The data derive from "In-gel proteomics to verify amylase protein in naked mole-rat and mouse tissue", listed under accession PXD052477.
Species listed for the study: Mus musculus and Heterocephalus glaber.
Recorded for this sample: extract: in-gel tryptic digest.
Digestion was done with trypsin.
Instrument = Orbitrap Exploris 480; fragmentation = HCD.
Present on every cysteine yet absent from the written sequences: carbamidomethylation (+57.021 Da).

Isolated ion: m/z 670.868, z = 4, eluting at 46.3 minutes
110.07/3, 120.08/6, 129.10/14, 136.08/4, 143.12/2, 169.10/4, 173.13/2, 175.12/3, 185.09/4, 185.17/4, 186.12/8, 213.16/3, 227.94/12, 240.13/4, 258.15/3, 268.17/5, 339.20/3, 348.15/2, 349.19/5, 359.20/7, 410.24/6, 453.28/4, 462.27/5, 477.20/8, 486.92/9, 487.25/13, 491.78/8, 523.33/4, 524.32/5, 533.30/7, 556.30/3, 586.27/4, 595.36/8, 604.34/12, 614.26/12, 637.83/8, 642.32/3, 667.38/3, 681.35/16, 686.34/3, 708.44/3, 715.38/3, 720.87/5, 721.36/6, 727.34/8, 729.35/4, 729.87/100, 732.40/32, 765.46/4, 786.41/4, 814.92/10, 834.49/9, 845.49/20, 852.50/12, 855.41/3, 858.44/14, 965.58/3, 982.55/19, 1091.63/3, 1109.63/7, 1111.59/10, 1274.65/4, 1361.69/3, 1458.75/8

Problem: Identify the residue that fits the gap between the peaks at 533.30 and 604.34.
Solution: A residue mass of 71.04, that of alanine (A), matches the observed gap of 71.04.

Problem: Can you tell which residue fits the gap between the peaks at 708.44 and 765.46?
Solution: A difference of 57.02 is observed; it matches glycine (G), residue mass 57.02.

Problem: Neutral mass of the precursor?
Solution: That works out to 2679.443 Da: (m/z − 1.00728) × 4.

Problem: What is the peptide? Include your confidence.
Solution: GKPAVAALGSLSGLPSYEHIQAALSSR
Conf.: high, 99%
Lower-ranked matches: n/a

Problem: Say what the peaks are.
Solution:
110.07	imm. H
136.08	imm. Y
169.10	b2-NH3
175.12	y1
185.09	PS internal
186.12	b2
240.13	LGS-H2O internal
258.15	LGS internal
268.17	PAV internal
339.20	PAVA internal
348.15	PSY internal
349.19	y3
410.24	PAVAA internal
453.28	b5
462.27	y4
477.20	PSYE internal
486.92	y13^3
487.25	y13^3 isotope
491.78	y9^2
523.33	PAVAAL internal
524.32	b6
533.30	y5
556.30	y10^2
595.36	b7
604.34	y6
614.26	PSYEH internal
637.83	y11^2
681.35	y12^2
708.44	b8
715.38	y7-NH3
720.87	y13-H2O^2
721.36	y13-NH3^2
727.34	PSYEHI internal
729.87	y13^2
732.40	y7
765.46	b9
786.41	y14^2
814.92	y15^2
834.49	b10-H2O
845.49	y8
852.50	b10
858.44	y16^2
965.58	b11
982.55	y9
1091.63	b13-H2O
1109.63	b13
1111.59	y10
1274.65	y11
1361.69	y12
1458.75	y13

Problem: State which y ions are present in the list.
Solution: y1, y3, y4, y5, y6, y7, y8, y9, y10, y11, y12, y13, y14, y15 and y16.